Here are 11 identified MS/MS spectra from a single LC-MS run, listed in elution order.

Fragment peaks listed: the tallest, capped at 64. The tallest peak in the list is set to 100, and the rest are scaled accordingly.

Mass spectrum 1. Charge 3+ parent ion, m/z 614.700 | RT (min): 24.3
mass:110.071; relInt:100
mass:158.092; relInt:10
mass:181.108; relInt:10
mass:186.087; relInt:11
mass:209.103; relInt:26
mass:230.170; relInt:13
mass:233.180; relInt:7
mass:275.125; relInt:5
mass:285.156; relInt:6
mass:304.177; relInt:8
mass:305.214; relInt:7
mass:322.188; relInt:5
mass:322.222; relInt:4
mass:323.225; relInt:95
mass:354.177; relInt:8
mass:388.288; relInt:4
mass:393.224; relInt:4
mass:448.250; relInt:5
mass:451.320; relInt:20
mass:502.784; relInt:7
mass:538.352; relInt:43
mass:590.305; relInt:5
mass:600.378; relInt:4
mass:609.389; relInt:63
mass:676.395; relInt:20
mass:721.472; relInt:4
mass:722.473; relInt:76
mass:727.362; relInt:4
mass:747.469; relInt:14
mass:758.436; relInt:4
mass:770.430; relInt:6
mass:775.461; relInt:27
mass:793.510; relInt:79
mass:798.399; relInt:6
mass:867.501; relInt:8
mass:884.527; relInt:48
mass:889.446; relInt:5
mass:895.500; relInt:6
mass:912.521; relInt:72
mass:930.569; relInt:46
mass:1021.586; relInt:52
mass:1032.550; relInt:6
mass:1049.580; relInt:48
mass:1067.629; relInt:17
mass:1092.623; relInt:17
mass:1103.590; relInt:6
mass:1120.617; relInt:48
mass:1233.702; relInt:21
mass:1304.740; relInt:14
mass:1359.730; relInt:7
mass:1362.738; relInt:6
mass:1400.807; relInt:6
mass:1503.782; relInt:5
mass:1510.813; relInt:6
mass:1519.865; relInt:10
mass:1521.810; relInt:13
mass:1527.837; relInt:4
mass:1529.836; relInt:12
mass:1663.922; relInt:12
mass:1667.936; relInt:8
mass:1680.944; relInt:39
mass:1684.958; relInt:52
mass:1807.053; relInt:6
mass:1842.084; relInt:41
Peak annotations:
- 110.071: immonium H
- 181.108: internal HA-CO
- 209.103: internal HA
- 275.125: internal HH
- 305.214: intact tag
- 322.188: internal HAL
- 393.224: internal HALA
- 448.250: b6-NH3++
- 451.320: y1
- 538.352: y2
- 609.389: y3
- 676.395: b4
- 722.473: y4
- 747.469: a5
- 758.436: b5-NH3
- 775.461: b5
- 793.510: y5
- 884.527: a6
- 895.500: b6-NH3
- 912.521: b6
- 930.569: y6
- 1021.586: a7
- 1032.550: b7-NH3
- 1049.580: b7
- 1067.629: y7
- 1092.623: a8
- 1103.590: b8-NH3
- 1120.617: b8
- 1233.702: b9
- 1304.740: b10
- 1842.084: p
Putative peptide: (tmtpro)-NAVSVHHALASK(tmtpro)
Assignment confidence: confident
Chemical formula: C69[13C]14H138N20[15N]4O22 | Calculated monoisotopic mass: 1841.0769 Da | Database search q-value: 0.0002

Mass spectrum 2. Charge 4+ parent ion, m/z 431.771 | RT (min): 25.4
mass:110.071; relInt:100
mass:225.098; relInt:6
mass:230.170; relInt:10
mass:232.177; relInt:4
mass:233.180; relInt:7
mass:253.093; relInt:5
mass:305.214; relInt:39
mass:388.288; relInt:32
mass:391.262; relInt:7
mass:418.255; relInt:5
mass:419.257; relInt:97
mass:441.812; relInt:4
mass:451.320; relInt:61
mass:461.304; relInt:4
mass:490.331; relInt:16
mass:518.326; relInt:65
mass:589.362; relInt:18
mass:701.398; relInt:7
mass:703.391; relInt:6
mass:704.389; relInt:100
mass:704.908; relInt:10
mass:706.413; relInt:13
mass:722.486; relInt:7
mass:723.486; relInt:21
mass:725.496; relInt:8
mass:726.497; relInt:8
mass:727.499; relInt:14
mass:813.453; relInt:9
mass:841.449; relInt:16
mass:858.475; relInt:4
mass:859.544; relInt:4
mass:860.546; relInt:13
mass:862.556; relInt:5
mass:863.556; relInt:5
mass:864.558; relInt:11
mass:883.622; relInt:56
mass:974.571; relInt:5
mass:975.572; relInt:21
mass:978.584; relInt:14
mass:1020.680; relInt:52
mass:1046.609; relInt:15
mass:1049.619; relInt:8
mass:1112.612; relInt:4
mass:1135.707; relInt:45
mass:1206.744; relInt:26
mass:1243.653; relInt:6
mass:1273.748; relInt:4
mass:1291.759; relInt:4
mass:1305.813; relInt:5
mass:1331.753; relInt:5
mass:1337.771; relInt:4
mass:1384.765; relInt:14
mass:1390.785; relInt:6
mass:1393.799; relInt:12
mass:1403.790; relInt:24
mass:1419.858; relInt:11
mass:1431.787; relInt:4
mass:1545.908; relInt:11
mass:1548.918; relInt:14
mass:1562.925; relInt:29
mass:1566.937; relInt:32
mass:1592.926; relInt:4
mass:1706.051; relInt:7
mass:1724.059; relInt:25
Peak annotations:
- 110.071: immonium H
- 225.098: internal DH-CO
- 253.093: internal DH
- 305.214: intact tag
- 391.262: a1
- 419.257: b1
- 451.320: y1
- 490.331: a2
- 518.326: b2
- 589.362: b3
- 704.389: b4
- 813.453: a5
- 841.449: b5
- 883.622: y2
- 1020.680: y3
- 1135.707: y4
- 1206.744: y5
- 1273.748: b6
- 1305.813: y6
- 1724.059: p
Putative peptide: (tmtpro)-NVADHK(tmtpro)K(tmtpro)
Assignment confidence: confident
Chemical formula: C58[13C]21H133N15[15N]6O20 | Calculated monoisotopic mass: 1723.0562 Da | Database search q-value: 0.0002

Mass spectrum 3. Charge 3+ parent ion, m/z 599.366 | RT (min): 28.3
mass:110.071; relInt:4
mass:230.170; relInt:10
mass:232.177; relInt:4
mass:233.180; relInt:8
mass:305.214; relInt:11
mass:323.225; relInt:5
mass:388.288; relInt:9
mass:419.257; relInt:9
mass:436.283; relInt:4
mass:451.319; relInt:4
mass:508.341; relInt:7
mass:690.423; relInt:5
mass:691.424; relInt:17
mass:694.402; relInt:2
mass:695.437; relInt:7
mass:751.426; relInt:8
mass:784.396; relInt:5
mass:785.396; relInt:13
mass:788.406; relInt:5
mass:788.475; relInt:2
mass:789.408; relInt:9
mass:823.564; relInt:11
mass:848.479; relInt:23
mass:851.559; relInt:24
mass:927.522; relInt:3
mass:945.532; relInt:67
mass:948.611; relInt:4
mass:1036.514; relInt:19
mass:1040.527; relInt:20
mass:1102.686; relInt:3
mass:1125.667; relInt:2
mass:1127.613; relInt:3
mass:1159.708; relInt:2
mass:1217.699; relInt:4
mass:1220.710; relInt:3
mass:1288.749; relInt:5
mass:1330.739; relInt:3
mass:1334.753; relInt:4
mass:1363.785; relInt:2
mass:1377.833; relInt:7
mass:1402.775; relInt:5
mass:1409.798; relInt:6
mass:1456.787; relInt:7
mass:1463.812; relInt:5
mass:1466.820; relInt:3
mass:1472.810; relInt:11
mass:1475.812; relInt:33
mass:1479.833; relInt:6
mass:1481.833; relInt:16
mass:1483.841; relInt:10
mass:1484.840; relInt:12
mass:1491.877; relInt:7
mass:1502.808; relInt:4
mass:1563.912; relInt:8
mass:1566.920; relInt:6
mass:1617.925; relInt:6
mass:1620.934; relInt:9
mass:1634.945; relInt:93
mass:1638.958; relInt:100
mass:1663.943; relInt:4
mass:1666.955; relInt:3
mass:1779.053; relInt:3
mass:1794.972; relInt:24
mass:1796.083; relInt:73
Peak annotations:
- 305.214: intact tag
- 419.257: b1
- 451.319: y1
- 508.341: y2
- 694.402: y4
- 751.426: y5
- 823.564: a2
- 848.479: y6
- 851.559: b2
- 927.522: y7-H2O
- 945.532: y7
- 948.611: b3
- 1102.686: b5
- 1159.708: b6
- 1288.749: b7
- 1377.833: y8
- 1796.083: p
Putative peptide: (tmtpro)-NK(tmtpro)PPGGEGK(tmtpro)
Assignment confidence: confident
Chemical formula: C61[13C]21H137N15[15N]6O22 | Calculated monoisotopic mass: 1795.0774 Da | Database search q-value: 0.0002

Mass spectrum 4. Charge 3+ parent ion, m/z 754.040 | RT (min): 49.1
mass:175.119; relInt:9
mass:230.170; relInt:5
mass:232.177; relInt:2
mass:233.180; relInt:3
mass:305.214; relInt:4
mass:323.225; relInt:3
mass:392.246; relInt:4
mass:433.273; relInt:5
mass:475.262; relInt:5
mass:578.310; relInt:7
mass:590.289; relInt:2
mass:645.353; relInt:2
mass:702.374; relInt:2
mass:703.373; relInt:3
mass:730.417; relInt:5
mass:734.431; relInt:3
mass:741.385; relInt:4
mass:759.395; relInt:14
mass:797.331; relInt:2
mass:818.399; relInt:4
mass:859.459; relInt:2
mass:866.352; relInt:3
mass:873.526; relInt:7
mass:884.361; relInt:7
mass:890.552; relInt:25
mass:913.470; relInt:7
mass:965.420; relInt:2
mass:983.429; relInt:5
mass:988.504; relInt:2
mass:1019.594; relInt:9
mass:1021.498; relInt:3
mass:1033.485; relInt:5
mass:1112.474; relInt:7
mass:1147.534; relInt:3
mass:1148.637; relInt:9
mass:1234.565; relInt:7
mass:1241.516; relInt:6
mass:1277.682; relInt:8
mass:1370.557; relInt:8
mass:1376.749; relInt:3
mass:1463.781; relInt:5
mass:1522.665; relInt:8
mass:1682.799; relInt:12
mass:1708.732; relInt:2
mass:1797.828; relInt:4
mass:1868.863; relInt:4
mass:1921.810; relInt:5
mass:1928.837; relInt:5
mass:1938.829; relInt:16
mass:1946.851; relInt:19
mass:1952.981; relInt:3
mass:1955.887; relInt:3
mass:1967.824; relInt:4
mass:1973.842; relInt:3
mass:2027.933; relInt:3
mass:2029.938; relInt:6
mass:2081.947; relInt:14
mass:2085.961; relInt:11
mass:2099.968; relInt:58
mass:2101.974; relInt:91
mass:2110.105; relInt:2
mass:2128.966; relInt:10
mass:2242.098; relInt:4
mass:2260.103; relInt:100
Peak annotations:
- 175.119: y1
- 305.214: intact tag
- 433.273: b2
- 475.262: y5
- 590.289: y6
- 645.353: b4
- 702.374: b5
- 703.373: y7
- 741.385: b6-H2O
- 759.395: b6
- 818.399: y8
- 913.470: b8
- 1033.485: y10
- 1147.534: y11
- 1234.565: y12
- 2260.103: p
Putative peptide: (tmtpro)-GAPDGGPGLSNSQDLDSGVGR
Assignment confidence: probable
Chemical formula: C86[13C]7H151N27[15N]2O36 | Calculated monoisotopic mass: 2259.1052 Da | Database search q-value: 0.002

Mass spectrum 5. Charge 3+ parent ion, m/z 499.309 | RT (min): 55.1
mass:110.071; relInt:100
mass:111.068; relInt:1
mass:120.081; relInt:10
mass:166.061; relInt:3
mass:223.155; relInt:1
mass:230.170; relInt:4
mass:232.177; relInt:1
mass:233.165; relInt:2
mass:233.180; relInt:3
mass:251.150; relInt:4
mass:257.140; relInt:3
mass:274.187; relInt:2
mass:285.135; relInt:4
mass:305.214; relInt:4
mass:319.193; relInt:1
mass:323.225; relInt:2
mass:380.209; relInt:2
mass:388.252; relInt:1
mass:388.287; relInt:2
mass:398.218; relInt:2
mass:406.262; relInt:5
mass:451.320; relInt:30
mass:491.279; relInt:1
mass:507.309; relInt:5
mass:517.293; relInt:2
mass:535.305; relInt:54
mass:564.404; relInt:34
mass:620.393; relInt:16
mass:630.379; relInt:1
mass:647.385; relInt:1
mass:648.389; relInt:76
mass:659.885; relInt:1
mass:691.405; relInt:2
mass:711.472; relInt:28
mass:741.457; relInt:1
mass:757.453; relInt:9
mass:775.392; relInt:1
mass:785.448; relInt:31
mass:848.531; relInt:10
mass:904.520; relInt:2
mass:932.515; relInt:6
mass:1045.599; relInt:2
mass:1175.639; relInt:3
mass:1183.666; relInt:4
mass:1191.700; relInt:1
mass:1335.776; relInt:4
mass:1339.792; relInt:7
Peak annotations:
- 110.071: immonium H
- 120.081: immonium F
- 223.155: internal IH-CO
- 251.150: internal IH
- 257.140: internal HF-CO
- 285.135: internal HF
- 305.214: intact tag
- 398.218: internal IHF
- 406.262: b1
- 451.320: y1
- 507.309: a2
- 517.293: b2-H2O
- 535.305: b2
- 564.404: y2
- 620.393: a3
- 630.379: b3-H2O
- 648.389: b3
- 711.472: y3
- 757.453: a4
- 785.448: b4
- 848.531: y4
- 904.520: a5
- 932.515: b5
- 1045.599: b6
Putative peptide: (tmtpro)-TEIHFLK(tmtpro)
Assignment confidence: confident
Chemical formula: C58[13C]14H116N12[15N]4O17 | Calculated monoisotopic mass: 1494.9055 Da | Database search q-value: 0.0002

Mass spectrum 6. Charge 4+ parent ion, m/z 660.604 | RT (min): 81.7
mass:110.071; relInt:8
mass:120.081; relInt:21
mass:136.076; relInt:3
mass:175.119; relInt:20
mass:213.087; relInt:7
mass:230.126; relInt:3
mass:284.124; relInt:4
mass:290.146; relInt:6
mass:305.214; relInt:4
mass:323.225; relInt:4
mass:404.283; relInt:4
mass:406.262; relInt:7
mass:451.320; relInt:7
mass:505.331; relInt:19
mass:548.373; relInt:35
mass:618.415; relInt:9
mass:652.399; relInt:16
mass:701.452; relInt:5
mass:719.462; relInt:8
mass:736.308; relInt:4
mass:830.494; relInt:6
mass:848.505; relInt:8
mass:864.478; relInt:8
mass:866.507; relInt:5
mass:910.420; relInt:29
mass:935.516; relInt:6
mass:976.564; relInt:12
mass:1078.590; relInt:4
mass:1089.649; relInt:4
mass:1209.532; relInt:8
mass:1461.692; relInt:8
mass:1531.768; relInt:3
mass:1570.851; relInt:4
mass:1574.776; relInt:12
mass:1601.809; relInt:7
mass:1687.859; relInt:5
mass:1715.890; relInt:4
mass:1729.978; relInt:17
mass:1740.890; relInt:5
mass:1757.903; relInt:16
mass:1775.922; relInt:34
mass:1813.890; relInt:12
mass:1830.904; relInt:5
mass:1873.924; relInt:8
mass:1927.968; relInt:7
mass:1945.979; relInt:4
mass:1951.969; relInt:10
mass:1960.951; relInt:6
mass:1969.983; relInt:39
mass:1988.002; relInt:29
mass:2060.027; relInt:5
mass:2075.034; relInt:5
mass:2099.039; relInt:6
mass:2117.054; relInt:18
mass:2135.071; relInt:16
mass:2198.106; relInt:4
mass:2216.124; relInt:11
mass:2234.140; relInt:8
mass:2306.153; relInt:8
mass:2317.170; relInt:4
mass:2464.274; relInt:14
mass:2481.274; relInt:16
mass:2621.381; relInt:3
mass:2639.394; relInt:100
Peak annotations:
- 120.081: immonium F
- 175.119: y1
- 213.087: internal PD
- 284.124: internal PDA
- 290.146: y2
- 305.214: intact tag
- 406.262: b1
- 505.331: b2
- 652.399: b3
- 864.478: b5
- 910.420: y7
- 935.516: b6
- 1209.532: y10
- 1461.692: y12-NH3
- 1574.776: y13-NH3
- 1687.859: y14-NH3
- 1729.978: b13
- 1757.903: y15-H2O
- 1775.922: y15
- 1873.924: y16-NH3
- 1969.983: y17-H2O
- 1988.002: y17
- 2117.054: y18-H2O
- 2135.071: y18
- 2216.124: y19-H2O
- 2234.140: y19
- 2639.394: p
Putative peptide: (tmtpro)-TVFPDAIIIRPSDMFGREDR
Assignment confidence: probable
Chemical formula: C111[13C]7H188N30[15N]2O34S | Calculated monoisotopic mass: 2638.3862 Da | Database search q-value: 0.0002

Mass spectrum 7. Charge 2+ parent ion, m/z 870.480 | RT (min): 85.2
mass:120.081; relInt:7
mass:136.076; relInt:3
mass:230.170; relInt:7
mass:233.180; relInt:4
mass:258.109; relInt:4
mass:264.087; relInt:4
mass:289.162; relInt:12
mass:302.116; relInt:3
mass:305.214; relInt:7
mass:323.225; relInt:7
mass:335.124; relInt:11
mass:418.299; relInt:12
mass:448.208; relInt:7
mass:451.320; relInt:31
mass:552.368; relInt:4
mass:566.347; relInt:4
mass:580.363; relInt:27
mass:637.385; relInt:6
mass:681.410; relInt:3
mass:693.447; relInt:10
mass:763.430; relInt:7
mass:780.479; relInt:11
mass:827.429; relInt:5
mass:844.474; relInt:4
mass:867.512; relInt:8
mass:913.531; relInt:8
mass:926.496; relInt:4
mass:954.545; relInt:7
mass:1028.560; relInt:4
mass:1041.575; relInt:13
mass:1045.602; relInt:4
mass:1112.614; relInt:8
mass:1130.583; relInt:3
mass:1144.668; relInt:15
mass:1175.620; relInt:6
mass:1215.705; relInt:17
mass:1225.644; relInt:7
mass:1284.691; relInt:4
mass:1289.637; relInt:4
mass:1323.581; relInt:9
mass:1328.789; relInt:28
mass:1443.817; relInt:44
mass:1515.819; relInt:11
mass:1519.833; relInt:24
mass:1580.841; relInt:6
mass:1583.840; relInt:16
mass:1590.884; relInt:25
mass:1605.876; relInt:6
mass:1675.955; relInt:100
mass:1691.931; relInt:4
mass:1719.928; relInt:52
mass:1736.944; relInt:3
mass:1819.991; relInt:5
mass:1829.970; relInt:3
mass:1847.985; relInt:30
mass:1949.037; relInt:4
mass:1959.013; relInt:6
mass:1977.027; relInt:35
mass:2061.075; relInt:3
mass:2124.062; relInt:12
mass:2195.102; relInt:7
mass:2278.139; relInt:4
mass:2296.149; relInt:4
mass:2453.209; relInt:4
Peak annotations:
- 120.081: immonium F
- 136.076: immonium Y
- 305.214: intact tag
- 451.320: y1
- 566.347: y2
- 637.385: y3
- 763.430: b4-CH4SO
- 827.429: b4
- 913.531: y5
- 926.496: b5-CH4SO
- 1028.560: y6
- 1175.620: y7
- 1225.644: b8-CH4SO
- 1289.637: b8
Putative peptide: (tmtpro)-M(ox)LFDYLADK(tmtpro)
Assignment confidence: probable
Chemical formula: C68[13C]14H128N12[15N]4O22S | Calculated monoisotopic mass: 1738.9461 Da | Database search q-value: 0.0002

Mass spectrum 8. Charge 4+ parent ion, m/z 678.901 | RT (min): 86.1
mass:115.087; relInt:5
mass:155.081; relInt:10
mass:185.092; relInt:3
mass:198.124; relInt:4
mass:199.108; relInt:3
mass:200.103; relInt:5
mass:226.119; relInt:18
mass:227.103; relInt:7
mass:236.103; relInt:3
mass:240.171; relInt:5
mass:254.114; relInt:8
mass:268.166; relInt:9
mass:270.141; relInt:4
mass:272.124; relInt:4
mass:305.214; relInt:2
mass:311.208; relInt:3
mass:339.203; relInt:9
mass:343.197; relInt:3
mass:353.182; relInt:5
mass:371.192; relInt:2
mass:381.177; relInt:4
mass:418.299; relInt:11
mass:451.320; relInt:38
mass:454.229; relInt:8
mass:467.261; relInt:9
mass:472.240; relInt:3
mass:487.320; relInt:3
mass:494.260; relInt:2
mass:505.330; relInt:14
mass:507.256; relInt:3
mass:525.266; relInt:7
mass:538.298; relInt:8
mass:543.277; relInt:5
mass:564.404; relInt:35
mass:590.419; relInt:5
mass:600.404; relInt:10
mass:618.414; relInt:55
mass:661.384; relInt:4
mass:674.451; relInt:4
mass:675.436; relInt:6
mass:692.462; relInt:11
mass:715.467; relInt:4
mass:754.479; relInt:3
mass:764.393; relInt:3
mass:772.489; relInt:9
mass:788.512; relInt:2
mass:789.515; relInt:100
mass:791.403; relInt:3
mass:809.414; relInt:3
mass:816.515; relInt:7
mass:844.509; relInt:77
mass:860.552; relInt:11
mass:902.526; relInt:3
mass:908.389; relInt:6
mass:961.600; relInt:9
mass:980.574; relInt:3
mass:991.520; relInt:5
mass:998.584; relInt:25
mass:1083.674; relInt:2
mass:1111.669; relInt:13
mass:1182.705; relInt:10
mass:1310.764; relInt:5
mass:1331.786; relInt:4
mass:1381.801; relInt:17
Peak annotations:
- 155.081: internal PG
- 185.092: internal PS
- 198.124: internal PQ-CO
- 199.108: internal PE-CO
- 200.103: internal AQ
- 226.119: internal PQ
- 227.103: internal PE
- 254.114: internal PSS-H2O
- 268.166: internal PGL
- 272.124: internal PSS
- 305.214: intact tag
- 339.203: internal PQI
- 371.192: internal PSSV
- 381.177: internal PEPG
- 418.299: b1
- 451.320: y1
- 467.261: internal PGLAQ
- 472.240: internal PSSVT
- 487.320: b2-H2O
- 494.260: internal PEPGL
- 505.330: b2
- 538.298: internal PGLAQA
- 543.277: internal PSSVTA
- 564.404: y2
- 590.419: a3
- 600.404: b3-H2O
- 618.414: b3
- 674.451: y3-H2O
- 675.436: y3-NH3
- 692.462: y3
- 715.467: b4
- 772.489: y4-NH3
- 789.515: y4
- 816.515: a5
- 844.509: b5
- 860.552: y5
- 961.600: y6
- 980.574: b7-H2O
- 998.584: b7
- 1083.674: a8
- 1111.669: b8
- 1182.705: b9
- 1310.764: b10
- 1331.786: y10
- 1381.801: b11
Putative peptide: (tmtpro)-ISLPEPGLAQAPSSVTAPQIK(tmtpro)
Assignment confidence: confident
Chemical formula: C110[13C]14H208N26[15N]4O36 | Calculated monoisotopic mass: 2711.5719 Da | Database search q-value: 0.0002

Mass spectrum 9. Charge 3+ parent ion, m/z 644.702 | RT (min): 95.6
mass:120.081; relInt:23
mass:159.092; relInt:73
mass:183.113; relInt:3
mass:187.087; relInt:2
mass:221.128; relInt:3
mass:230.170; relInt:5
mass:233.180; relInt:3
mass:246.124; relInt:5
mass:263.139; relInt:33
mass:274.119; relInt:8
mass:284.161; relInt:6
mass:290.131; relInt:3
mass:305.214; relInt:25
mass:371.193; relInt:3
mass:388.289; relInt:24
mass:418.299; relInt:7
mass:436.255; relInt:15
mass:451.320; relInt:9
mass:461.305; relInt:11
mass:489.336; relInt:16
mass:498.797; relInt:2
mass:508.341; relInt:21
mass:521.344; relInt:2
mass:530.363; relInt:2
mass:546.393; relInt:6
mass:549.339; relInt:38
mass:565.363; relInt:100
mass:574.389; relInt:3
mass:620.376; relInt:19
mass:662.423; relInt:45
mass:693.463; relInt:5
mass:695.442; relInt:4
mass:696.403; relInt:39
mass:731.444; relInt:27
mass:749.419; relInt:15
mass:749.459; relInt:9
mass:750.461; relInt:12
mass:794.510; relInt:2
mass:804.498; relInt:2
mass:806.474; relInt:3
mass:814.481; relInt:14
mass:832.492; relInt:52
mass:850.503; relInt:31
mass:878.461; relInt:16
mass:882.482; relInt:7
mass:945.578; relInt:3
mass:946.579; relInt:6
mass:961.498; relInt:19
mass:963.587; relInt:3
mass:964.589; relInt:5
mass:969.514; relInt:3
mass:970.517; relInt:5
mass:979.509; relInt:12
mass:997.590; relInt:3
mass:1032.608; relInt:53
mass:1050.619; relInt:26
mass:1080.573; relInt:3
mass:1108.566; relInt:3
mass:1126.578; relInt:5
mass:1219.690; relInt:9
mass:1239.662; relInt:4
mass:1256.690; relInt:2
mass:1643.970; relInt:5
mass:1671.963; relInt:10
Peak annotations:
- 159.092: immonium W
- 246.124: internal SW-CO
- 274.119: internal SW
- 305.214: intact tag
- 436.255: b1
- 451.320: y1
- 508.341: y2
- 521.344: a2
- 549.339: b2
- 565.363: y3
- 662.423: b3
- 696.403: y4
- 731.444: b4-H2O
- 749.459: b4
- 832.492: b5-H2O
- 850.503: b5
- 882.482: y5
- 945.578: b6-H2O
- 963.587: b6
- 969.514: y6
- 1032.608: b7-H2O
- 1050.619: b7
Putative peptide: (tmtpro)-MILSTISWMGGK(tmtpro)
Assignment confidence: confident
Chemical formula: C75[13C]14H148N16[15N]4O22S2 | Calculated monoisotopic mass: 1931.0870 Da | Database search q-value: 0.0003

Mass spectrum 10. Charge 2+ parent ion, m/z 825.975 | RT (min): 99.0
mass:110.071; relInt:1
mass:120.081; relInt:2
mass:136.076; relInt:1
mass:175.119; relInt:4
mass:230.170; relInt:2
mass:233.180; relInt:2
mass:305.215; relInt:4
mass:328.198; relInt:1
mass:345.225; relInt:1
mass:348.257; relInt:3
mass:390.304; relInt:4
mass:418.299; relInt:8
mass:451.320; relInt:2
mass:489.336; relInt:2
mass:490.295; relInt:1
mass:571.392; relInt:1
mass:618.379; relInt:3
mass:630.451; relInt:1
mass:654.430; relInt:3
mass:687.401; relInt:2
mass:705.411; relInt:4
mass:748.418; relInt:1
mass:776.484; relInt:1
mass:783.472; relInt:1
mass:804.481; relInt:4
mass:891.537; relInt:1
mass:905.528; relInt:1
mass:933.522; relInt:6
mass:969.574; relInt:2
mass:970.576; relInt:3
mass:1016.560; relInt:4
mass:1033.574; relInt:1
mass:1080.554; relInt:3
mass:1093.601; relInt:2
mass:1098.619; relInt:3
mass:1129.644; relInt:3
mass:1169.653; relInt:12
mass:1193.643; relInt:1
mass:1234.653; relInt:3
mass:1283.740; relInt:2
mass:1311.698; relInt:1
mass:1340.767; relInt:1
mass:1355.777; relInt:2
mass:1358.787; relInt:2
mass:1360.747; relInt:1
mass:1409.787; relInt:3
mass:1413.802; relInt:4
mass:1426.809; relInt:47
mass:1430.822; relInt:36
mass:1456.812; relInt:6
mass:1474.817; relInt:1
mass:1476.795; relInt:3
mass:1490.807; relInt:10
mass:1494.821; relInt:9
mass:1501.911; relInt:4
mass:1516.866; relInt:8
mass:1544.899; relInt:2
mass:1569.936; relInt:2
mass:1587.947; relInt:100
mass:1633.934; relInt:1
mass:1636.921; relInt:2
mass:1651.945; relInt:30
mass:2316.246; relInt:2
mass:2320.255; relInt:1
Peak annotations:
- 175.119: y1
- 305.215: intact tag
- 328.198: y3-NH3
- 345.225: y3
- 390.304: a1
- 418.299: b1
- 489.336: b2
- 571.392: y5
- 618.379: b3
- 654.430: y6-CH4SO
- 687.401: b4-H2O
- 705.411: b4
- 776.484: a5
- 783.472: y7-CH4SO
- 804.481: b5
- 905.528: a6
- 933.522: b6
- 969.574: y9-CH4SO
- 1016.560: b7-CH4SO
- 1033.574: y9
- 1080.554: b7
- 1098.619: y10-CH4SO
- 1129.644: b8-CH4SO
- 1169.653: y11-CH4SO
- 1193.643: b8
Putative peptide: (tmtpro)-IAESVEM(ox)LILGR
Assignment confidence: probable
Chemical formula: C66[13C]7H128N16[15N]2O22S | Calculated monoisotopic mass: 1649.9347 Da | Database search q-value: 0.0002

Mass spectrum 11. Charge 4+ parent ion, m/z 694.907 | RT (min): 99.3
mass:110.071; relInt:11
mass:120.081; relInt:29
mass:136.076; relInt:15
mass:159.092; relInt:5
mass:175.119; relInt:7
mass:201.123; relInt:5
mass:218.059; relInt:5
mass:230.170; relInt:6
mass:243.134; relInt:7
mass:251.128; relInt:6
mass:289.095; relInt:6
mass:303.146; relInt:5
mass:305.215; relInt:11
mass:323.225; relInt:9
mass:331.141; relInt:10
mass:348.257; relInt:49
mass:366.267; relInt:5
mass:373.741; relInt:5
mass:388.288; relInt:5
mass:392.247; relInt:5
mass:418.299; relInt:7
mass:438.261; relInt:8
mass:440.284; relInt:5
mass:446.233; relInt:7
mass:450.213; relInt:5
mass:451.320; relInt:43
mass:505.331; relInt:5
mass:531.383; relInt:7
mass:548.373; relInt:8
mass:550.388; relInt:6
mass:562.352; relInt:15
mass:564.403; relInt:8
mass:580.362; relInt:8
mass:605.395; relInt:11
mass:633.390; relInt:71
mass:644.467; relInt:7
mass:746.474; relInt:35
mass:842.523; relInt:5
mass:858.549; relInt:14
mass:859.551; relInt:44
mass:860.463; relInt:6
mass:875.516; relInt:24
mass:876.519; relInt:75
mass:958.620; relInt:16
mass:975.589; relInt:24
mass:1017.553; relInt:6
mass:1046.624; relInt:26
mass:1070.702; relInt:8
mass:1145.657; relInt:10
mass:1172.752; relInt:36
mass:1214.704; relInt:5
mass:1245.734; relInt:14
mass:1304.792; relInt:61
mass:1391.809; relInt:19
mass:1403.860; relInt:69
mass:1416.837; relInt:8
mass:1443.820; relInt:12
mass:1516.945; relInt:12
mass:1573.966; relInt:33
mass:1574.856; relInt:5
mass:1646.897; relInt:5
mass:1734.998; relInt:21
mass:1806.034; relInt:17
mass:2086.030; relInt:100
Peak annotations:
- 289.095: internal AC(cam)G
- 305.215: intact tag
- 331.141: internal VAC(cam)
- 392.247: b1
- 451.320: y1
- 505.331: b2
- 548.373: y2
- 562.352: b3
- 605.395: a4
- 633.390: b4
- 746.474: b5
- 858.549: y5
- 875.516: b6
- 1070.702: y7
Putative peptide: (tmtpro)-SIGALEVAC(cam)GIVMTLVPGRPK(tmtpro)
Assignment confidence: probable
Chemical formula: C111[13C]14H216N28[15N]4O33S2 | Calculated monoisotopic mass: 2775.6000 Da | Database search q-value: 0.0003

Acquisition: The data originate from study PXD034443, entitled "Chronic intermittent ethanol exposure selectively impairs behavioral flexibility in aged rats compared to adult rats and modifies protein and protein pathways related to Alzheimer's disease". The sample comes from Rattus norvegicus. Sample details: material: hippocampus; time: aged (70 weeks old at start); tmt mix: ethanol gavage and water gavage rats; fraction: 10. Digestion of the proteins employed trypsin. Instrument: Q Exactive HF.